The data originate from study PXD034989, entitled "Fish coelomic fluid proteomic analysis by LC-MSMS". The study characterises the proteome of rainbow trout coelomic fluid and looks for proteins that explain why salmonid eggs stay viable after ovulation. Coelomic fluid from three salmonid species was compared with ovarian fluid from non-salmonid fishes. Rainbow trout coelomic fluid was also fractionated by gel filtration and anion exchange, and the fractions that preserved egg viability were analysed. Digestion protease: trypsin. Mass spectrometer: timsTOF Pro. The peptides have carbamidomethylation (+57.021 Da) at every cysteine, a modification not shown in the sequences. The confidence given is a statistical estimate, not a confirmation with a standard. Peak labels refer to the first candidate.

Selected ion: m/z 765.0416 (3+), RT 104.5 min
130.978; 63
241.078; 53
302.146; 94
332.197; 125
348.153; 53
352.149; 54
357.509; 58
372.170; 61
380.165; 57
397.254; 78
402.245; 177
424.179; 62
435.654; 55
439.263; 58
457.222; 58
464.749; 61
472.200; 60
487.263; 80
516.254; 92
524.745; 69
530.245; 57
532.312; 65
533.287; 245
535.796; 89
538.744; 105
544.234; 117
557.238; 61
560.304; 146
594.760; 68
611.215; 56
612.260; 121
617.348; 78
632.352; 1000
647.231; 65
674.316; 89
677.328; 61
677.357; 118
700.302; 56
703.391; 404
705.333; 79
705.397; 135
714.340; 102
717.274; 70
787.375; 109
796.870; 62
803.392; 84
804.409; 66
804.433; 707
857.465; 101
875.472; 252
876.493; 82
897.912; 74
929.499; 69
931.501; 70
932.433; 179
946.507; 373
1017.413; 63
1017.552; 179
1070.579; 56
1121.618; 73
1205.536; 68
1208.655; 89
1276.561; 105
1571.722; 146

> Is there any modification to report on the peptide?
No reportable modification.

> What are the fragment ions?
ion	m/z
y4	402.25
y5 +M	533.29
y6 +V	632.35
y7 +A	703.39
y8 +T	804.43
y9 +A	875.47
y10 +A	946.51
y11 +A	1017.55
b3 +AFL	332.20
b5 +EV	560.30
b7 +NE	803.39
b8 +E	932.43
b11 +GSE	1205.54
b12 +A	1276.56
y5-NH3	516.25
y9-H2O	857.47
y10-NH3	929.50
y10-H2O 2+	464.75
y12-H2O	1070.58
y12-H2O 2+	535.80
a5	532.31
int EVNE	472.20

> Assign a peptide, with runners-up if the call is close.
AFLEVNEEGSEAAAATAVMAVGR
Certainty: 0.99

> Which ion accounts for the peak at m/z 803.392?
m/z 803.392 is identified as b7, representing the first 7 residues (AFLEVNE), charge 1+.